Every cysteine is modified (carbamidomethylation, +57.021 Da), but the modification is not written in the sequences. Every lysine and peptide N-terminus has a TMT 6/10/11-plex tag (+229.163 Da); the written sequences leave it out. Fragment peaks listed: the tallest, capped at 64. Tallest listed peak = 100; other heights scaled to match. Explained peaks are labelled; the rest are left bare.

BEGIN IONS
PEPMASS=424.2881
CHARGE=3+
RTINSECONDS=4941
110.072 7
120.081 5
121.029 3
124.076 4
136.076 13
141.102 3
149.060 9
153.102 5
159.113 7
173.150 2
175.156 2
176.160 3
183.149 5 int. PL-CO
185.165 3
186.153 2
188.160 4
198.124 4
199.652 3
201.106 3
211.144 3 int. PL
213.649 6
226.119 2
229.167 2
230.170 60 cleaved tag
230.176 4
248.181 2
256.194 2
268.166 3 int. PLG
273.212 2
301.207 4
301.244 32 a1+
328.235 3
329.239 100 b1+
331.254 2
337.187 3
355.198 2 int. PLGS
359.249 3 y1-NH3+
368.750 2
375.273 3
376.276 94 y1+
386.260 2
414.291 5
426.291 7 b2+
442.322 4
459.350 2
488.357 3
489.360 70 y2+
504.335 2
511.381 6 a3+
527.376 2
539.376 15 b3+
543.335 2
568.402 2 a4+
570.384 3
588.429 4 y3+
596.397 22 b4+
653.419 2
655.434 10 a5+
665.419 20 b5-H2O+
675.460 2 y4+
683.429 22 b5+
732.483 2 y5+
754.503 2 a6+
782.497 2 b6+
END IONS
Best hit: VPLGSVIK
Assignment confidence: 0.99
Modifications: only the fixed ones
Molecular formula: C54[13C]8H109N11[15N]2O14
Error: -0.1 ppm
Matched intensity: 77%
Bond coverage: 7 of 7
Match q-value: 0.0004
Protein: Amine oxidase [flavin-containing] B (MAOB, P27338)
Position in protein: 289-296
Order not fixed by the main ion series: none

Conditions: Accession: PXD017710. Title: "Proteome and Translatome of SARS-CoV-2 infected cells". Organism(s): Homo sapiens. Methanol/chloroform precipitation, urea lysis, LysC/trypsin digestion, C18 SepPak desalting, TMT labelling, pooling, high-pH reversed-phase fractionation (8 fractions); Q Exactive HF. Sample details: run type: fraction series; material: cells; fraction: 7. The peptides come from proteins digested with trypsin. Spectra were recorded on Q Exactive HF using HCD fragmentation.